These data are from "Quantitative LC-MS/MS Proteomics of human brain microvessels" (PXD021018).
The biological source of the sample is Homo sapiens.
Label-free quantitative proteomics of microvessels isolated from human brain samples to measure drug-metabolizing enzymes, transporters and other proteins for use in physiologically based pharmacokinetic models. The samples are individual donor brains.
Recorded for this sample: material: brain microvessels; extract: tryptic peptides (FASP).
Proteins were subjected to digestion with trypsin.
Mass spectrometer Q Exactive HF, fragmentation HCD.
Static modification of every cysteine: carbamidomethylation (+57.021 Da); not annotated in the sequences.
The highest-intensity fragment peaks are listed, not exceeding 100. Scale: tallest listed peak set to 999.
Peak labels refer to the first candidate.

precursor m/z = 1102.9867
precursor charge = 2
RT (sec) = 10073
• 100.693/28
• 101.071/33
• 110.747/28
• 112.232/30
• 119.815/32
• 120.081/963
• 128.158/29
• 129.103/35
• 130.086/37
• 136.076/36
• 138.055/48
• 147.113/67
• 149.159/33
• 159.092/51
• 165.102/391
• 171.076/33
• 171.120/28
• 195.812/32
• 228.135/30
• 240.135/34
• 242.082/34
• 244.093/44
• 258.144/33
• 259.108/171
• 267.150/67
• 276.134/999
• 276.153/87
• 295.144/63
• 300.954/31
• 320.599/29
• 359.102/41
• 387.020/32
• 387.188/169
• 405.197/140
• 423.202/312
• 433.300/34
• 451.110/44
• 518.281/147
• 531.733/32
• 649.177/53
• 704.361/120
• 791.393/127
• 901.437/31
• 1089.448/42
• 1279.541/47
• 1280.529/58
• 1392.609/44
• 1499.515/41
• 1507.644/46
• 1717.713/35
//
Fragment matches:
147.113  y1
276.153  y2
405.197  y3
518.281  y4
704.361  y5
791.393  y6
1279.541  y10
1392.609  y11
1507.644  y12
276.134  b2
423.202  b3
129.103  y1-H2O
130.086  y1-NH3
258.144  y2-H2O
387.188  y3-H2O
259.108  b2-NH3
244.093  internal QD
267.150  internal FF-CO
295.144  internal FF
101.071  imm(Q)
120.081  imm(F)
159.092  imm(W)
Peptide matches:
- FQFFQDLDDEESWIEEK (prob. 0.99)
Molecular formula: C101H137N21O35; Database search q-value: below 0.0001; Protein match: Spectrin alpha chain, erythrocytic 1 (SPTA1, P02549); Neutral mass: 2203.959 Da; Peptide ends: one end was not made by the enzyme; Order not fixed by the main ion series: F1-Q2, F4-Q5, D8-E11